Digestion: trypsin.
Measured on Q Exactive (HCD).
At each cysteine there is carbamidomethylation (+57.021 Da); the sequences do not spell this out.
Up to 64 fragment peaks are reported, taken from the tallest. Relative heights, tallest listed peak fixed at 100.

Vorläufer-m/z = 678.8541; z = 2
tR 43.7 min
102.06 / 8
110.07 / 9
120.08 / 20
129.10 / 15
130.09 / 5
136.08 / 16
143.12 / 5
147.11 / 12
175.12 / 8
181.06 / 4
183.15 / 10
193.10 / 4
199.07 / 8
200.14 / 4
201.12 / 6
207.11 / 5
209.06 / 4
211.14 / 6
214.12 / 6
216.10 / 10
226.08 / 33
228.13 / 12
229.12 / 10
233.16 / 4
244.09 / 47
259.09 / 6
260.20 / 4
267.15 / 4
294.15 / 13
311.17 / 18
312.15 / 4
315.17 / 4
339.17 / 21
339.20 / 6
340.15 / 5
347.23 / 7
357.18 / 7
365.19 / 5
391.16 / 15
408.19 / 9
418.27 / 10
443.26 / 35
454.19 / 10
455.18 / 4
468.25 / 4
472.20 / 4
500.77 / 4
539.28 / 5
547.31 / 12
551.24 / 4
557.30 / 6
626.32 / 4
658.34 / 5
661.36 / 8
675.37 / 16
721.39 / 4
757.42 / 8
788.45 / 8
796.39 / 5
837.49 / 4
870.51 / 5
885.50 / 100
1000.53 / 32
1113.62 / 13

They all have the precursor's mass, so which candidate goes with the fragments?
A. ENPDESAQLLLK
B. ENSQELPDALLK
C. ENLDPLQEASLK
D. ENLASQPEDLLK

Chosen: C (ENLDPLQEASLK). Matched b and y ion counts: 5 for A, 5 for B, 15 for C and 8 for D.

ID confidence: 99%
Matched peaks:
885.50 y8
244.09 b2
443.26 y8^2
226.08 b2-H2O
1000.53 y9
339.17 b3-H2O
675.37 y6
129.10 y1-H2O
1113.62 y10
147.11 y1
547.31 y5
228.13 internal NL
418.27 y4
229.12 internal LD
454.19 b4-H2O
183.15 internal PL-CO
216.10 a2
788.45 y7
102.06 a1
347.23 y3
357.18 b3
211.14 internal PL
339.20 internal PLQ
201.12 internal SL
539.28 internal PLQEA
340.15 b3-NH3
658.34 y6-NH3
130.09 y1-NH3
260.20 y2
472.20 b4
551.24 b5-H2O
200.14 internal NL-CO
626.32 internal PLQEAS
455.18 b4-NH3
500.77 y9^2